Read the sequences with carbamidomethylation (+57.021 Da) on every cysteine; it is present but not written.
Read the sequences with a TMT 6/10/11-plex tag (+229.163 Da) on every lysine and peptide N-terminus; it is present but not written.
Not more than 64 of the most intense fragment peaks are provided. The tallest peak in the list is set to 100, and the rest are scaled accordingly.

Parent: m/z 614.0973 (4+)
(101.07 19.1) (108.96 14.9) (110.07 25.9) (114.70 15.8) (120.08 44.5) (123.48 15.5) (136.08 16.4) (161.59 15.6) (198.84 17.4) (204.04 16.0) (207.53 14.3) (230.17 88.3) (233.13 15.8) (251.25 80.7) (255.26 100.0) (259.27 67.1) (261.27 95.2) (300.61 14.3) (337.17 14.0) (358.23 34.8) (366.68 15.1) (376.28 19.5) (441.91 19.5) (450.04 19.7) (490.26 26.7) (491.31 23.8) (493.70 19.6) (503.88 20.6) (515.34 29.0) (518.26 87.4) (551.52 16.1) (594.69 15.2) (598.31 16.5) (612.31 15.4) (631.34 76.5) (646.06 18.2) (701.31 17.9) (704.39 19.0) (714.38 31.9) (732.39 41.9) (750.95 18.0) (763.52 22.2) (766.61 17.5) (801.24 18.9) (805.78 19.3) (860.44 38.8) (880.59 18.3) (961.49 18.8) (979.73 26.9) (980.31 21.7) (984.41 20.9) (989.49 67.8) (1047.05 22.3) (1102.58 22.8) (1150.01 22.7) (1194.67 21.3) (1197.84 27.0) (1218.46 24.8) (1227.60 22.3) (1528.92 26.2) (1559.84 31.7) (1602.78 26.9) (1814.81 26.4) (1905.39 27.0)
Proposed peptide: QCLTQELFDQLKDK (confidence 99%)
Theoretical neutral mass: 2452.3604 Da | Matched intensity: 34% | Species: Mytilus galloprovincialis | Precursor neutral mass: 2452.360 Da | Order taken from the database: F8-K12
Matched peaks:
y1 +K	376.28
y2 +D	491.31
b1 +Q	358.23
b2 +C	518.26
b3 +L	631.34
b4 +T	732.39
b5 +Q	860.44
b6 +E	989.49
b7 +L	1102.58
b4-H2O	714.38
a2	490.26
a4	704.39
Q immonium	101.07
F immonium	120.08
cleaved tag	230.17

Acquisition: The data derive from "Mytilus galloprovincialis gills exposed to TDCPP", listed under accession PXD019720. Sample origin: Mytilus galloprovincialis. Sample conditions: run type: fraction series; material: gills; mixed conditions: control, solvent control (acetone) and TDCPP 10 µg/L at 7 and 28 days; extract: high pH reversed-phase peptide fraction; fraction: fraction 6. The proteins were cleaved with trypsin. MS instrument: LTQ Orbitrap Elite.